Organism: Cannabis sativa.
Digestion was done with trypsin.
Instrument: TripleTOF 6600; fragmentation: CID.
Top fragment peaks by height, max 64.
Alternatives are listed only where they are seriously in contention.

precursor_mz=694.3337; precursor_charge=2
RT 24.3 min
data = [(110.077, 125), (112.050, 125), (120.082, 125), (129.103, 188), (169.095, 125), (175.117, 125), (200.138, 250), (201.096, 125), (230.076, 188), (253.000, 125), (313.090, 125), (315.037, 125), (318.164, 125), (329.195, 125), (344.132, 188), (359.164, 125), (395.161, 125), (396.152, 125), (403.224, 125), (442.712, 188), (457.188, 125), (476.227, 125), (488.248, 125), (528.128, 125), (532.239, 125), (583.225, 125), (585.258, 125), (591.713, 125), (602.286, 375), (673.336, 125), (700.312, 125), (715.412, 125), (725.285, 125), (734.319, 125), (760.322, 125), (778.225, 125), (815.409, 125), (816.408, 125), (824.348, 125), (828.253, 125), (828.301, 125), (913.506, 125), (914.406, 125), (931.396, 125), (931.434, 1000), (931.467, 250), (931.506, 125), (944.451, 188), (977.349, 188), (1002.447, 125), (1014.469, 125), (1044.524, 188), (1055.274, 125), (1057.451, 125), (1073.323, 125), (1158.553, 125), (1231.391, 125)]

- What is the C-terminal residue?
  Arginine, R.

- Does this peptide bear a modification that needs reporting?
  No, none to report.

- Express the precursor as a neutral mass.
  1386.653 Da, where the mass equals 2 times (m/z − 1.00728).

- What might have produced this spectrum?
  DNNIDTLNSPER 0.99

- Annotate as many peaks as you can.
  y1 175.117, b2 230.076, y4 488.248, y5-NH3 585.258, y5 602.286, y7 816.408, y8-NH3 914.406, y8 931.434, y9 1044.524, y10 1158.553

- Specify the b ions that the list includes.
  b2.